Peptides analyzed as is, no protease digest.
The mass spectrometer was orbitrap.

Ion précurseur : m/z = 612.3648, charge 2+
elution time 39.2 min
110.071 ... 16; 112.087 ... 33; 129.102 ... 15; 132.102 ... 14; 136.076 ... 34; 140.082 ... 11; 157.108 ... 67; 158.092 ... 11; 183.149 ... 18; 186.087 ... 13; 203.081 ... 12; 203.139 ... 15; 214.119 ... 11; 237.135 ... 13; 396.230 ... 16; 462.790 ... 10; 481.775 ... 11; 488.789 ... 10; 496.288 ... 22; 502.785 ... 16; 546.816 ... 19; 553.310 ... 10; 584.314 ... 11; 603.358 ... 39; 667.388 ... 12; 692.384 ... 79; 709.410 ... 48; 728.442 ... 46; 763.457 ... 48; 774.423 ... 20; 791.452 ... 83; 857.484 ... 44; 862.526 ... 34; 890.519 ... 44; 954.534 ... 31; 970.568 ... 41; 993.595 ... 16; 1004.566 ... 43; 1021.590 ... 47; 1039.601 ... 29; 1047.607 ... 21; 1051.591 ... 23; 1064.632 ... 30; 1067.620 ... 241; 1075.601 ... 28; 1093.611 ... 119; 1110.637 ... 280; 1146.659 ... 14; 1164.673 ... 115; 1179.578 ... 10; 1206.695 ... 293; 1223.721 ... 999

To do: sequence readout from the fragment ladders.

The precursor is at m/z 612.3648, its charge is 2+, and its neutral mass is 1222.715 Da.

The y-ion series, read from the C-terminus, with a start of 19.018 (water plus a proton):
y1 132.102: +113.084 = L/I
y2 203.139: +71.037 = A
y? 728.442: +525.303 = a stretch that the mass alone does not identify
y? 857.484: +129.042 = E
y? 970.568: +113.084 = L/I
y? 1067.620: +97.052 = P
From the last y ion to the intact peptide (MH+): 156.10 = R

b ladder, starting at 1.007 for a proton, read from the N-terminus:
b? 496.288: +495.281 = a stretch that the mass alone does not identify
b? 553.310: +57.022 = G
b? 709.410: +156.100 = R
b? 1021.590: +312.180 = a stretch that the mass alone does not identify
MH+ minus water minus the last b ion: 184.12 = a gap consistent with A + L/I

Reading, N- to C-terminus: RPLEGR[gap 312.180]AL (unresolved stretches are given as masses). Mass does not tell L from I, so L stands for either.

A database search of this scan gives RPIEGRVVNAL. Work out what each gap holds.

312.180 Da is VVN, whose residues add up to 312.180.
Calculated mass 1222.715 Da; observed 1222.715 Da.

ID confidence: very strong, 99%
Interpreted peaks:
ion	m/z
y1	132.102
y2	203.139
y7	728.442
y8	857.484
y9	970.568
y10	1067.620
b4	496.288
b5	553.310
b6	709.410
b9	1021.590
b10(2+)	546.816
b2-NH3	237.135
b6-NH3	692.384
b7-NH3	791.452
b7-NH3(2+)	396.230
b8-NH3	890.519
b9-NH3	1004.566
b9-NH3(2+)	502.785
b10-NH3	1075.601
a9	993.595
precursor-H2O(2+)	603.358
precursor	1223.721
R-NH3 immonium	112.087